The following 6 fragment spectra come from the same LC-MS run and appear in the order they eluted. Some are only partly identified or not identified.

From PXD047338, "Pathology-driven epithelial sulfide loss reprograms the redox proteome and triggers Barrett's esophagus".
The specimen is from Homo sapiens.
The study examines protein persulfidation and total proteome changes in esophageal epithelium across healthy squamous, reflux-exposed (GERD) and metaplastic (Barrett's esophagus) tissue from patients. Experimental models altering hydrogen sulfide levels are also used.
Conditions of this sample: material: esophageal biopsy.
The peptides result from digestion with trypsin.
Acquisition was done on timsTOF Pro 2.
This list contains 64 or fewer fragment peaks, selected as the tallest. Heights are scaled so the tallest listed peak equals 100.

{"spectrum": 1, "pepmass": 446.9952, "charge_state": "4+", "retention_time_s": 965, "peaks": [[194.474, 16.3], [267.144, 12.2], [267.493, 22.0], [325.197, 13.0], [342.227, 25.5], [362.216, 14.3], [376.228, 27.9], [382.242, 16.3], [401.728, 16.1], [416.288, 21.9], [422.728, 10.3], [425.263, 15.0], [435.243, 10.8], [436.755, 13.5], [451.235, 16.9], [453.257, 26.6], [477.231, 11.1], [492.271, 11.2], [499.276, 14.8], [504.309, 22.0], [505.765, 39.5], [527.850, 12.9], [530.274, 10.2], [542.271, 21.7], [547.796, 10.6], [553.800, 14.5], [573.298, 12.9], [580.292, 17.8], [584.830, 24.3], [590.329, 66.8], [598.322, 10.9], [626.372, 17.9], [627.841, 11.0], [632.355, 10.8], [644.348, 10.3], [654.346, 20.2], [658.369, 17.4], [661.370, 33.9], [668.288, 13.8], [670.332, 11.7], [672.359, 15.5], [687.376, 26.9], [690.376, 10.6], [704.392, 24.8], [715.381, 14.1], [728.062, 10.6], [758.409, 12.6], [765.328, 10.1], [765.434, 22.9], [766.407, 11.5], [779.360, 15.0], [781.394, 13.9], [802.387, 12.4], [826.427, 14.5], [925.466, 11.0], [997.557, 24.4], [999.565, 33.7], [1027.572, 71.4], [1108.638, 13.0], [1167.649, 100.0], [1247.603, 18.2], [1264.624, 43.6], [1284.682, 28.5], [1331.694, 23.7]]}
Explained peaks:
y_5	590.329
y_6	661.370
y_7	758.409
y_14++	766.407
b_3	325.197
b_4	453.257
b_6	687.376
b_9	1027.572
b_11++	598.322
y_5-NH3	573.298
y_6-NH3	644.348
y_9-NH3	925.466
b_4-H2O	435.243
b_5-NH3++	267.144
b_6-NH3	670.332
b_7-NH3	826.427
b_9-NH3++	505.765
b_10-H2O++	553.800
a_4	425.263
a_9	999.565
internal PHRPSP	672.359
Best candidate: RPAQPHRPSPASSLQR
Assignment confidence: good
Other possibilities: -
Monoisotopic mass: 1783.9554 Da | Mass error: -2.1 ppm

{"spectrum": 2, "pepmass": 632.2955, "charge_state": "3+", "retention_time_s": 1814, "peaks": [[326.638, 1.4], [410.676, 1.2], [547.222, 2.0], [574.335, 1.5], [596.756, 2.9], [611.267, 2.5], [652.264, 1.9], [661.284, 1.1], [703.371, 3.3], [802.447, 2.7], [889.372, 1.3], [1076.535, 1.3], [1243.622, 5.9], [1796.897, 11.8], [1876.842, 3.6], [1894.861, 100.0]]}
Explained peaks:
y_9++	547.222
y_10++	596.756
y_11++	661.284
b_7	703.371
Best candidate: GISSTKEVLDEDTDEEK
Assignment confidence: tentative
Other possibilities: -

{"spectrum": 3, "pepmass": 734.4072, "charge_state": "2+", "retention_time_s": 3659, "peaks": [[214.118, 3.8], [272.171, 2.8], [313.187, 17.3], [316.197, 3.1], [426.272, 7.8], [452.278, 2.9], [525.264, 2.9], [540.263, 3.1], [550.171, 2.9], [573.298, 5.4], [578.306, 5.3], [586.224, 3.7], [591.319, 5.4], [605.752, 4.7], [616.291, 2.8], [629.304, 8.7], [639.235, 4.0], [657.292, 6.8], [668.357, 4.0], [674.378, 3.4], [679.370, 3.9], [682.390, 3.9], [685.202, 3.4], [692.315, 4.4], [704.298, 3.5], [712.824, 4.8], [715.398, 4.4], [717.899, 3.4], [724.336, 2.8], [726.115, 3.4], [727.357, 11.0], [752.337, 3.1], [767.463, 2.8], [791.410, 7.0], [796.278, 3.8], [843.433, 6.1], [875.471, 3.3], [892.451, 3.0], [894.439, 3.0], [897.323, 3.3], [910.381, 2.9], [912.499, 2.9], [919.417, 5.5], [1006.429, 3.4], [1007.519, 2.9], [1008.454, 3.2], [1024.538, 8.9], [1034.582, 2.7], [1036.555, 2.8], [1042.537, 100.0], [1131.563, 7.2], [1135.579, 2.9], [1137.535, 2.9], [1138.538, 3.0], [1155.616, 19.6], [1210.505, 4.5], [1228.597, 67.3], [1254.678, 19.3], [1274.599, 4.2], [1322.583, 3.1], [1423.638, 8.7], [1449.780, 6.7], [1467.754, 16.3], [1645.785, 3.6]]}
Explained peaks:
y_7	715.398
y_10	1042.537
y_11	1155.616
y_11++	578.306
y_12	1254.678
b_2	214.118
b_3	313.187
b_4	426.272
y_10-H2O	1024.538
b_11-H2O	1135.579
Best candidate: NVVLPTETEVAPAK
Assignment confidence: good
Other possibilities: -
Monoisotopic mass: 1466.7981 Da | Mass error: +1.2 ppm

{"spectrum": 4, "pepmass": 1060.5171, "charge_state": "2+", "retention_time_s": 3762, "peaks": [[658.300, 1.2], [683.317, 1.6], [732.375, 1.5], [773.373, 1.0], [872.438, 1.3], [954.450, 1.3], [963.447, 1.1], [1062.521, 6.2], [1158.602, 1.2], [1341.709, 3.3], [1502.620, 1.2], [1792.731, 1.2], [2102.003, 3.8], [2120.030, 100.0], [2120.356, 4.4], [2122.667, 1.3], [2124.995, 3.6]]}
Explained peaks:
y_8	773.373
y_9	872.438
y_18++	954.450
b_6	658.300
b_9	963.447
prec	2120.030
Best candidate: LVDNTDPHAWVVQGPGGETK
Assignment confidence: good
Other possibilities: -
Monoisotopic mass: 2119.0334 Da | Mass error: -6.5 ppm

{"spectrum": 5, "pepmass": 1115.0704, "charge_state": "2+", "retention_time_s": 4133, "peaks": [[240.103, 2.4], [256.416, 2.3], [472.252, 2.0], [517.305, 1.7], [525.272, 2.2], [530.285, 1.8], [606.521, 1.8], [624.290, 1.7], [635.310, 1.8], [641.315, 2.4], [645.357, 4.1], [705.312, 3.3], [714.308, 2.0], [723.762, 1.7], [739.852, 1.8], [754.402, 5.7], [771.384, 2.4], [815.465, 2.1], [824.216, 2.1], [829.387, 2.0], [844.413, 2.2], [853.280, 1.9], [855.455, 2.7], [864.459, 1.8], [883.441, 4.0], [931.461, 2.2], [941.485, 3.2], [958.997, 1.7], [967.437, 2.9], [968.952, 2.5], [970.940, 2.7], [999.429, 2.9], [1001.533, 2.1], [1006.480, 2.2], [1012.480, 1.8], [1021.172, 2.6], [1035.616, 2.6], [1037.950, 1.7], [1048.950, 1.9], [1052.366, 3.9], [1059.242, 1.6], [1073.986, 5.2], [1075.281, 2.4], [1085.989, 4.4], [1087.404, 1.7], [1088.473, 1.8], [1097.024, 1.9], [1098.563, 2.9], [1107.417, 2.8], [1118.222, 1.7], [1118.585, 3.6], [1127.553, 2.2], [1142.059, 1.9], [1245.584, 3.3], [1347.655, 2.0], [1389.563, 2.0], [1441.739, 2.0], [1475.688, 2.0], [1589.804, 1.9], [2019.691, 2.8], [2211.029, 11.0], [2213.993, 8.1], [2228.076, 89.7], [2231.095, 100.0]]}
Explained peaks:
y_4	517.305
y_5	645.357
y_7	815.465
y_9	1001.533
y_11	1245.584
y_13	1475.688
b_6	641.315
b_7	754.402
b_8	883.441
y_10-H2O	1098.563
b_6-NH3	624.290
Best candidate: LQEQAALETEDGEGLQQTLR
Assignment confidence: good
Other possibilities: -
Monoisotopic mass: 2228.0921 Da | Mass error: +15.3 ppm

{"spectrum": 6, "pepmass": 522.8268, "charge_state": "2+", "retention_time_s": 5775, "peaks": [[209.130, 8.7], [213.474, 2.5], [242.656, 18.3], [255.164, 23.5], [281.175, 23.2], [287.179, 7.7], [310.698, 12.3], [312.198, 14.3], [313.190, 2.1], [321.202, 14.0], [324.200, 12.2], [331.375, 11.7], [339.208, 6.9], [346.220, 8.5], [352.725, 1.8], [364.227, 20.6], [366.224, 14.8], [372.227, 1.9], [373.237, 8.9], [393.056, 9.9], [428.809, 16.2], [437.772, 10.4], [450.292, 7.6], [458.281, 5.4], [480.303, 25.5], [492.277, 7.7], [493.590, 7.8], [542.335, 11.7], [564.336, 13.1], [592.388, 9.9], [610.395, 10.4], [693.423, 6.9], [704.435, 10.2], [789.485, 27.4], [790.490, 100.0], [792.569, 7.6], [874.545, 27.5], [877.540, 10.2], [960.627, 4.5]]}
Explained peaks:
y_5++	310.698
y_7	790.490
b_3	312.198
Best candidate: (+42.01)-VIGILVFNK
Assignment confidence: good
Other possibilities: -
Monoisotopic mass: 1043.6379 Da | Mass error: +1.1 ppm